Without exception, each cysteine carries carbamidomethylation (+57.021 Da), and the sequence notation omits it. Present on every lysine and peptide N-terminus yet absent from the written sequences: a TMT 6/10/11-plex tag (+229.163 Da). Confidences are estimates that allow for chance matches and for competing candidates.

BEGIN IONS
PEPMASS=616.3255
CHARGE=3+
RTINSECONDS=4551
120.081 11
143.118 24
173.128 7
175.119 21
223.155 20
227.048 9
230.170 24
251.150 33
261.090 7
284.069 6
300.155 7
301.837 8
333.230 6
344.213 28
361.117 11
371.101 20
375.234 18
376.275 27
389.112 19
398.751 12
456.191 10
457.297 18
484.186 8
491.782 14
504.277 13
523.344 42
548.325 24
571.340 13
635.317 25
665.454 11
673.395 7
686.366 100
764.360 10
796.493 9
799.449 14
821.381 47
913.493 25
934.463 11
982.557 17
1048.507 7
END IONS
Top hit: NLNDLNLGEMESLR
Estimated probability: 99%
Modifications: only the fixed ones
Formula: C74[13C]4H132N21[15N]O27S
Theoretical neutral mass: 1845.9458 Da
Precursor mass error: +4.8 ppm
Matched intensity: 52%
Cleavages seen: 12 of 13
Source protein: Hemocyanin type 1 (A0A7R6RYX0)
Protein positions: 1278-1291
Residues the ladder does not order: S12-L13
Annotation: 175.119 [y1], 230.170 [intact tag], 261.090 [internal EM], 300.155 [internal LGE], 344.213 [b1], 375.234 [y3], 457.297 [b2], 504.277 [y4], 571.340 [b3], 635.317 [y5], 686.366 [b4], 764.360 [y6], 799.449 [b5], 821.381 [y7], 913.493 [b6], 934.463 [y8], 1048.507 [y9]

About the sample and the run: The sample was prepared from Haliotis discus hannai. The sample: run type: fraction series; material: cerebral ganglion; time of day: 00:00 (group D) and 12:00 (group L) mixed in TMT set. Protease: trypsin. The instrument in this experiment was LTQ FT; ions were fragmented by HCD.